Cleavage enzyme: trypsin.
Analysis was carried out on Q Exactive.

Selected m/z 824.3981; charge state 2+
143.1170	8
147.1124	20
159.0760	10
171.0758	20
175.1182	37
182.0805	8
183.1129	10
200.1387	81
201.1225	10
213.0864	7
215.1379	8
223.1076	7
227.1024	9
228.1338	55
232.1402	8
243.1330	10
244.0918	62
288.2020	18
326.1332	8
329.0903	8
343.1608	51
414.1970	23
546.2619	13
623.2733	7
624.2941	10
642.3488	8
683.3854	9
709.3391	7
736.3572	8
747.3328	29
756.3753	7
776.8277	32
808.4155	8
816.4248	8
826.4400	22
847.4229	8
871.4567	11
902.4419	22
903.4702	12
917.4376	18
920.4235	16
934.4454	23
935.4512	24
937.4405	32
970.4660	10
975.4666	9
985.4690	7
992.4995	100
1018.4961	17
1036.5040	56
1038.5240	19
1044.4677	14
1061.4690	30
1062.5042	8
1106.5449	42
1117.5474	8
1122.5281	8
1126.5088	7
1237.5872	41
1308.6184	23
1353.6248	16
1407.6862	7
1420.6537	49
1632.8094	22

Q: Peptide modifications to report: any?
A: No.

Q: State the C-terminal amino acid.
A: Tyrosine (Y).

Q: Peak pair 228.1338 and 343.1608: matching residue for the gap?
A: Spacing 115.0270 -> aspartate (D), residue mass 115.0269.

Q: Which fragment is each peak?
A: y1 182.0805, y6 747.3328, y8 917.4376, y10 1117.5474, y13 1420.6537, b2 228.1338, b3 343.1608, b10 1038.5240, b13 1353.6248, b3-17 326.1332, a2 200.1387

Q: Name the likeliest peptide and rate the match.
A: NLDSTTVAVHGEEIY
Probability correct: 0.99

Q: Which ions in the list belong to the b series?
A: b2, b3, b10 and b13.

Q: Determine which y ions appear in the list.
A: y1, y6, y8, y10 and y13.

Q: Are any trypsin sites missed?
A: Count: 0.

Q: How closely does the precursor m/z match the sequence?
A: +1.7 ppm, based on a calculated m/z of 824.3967.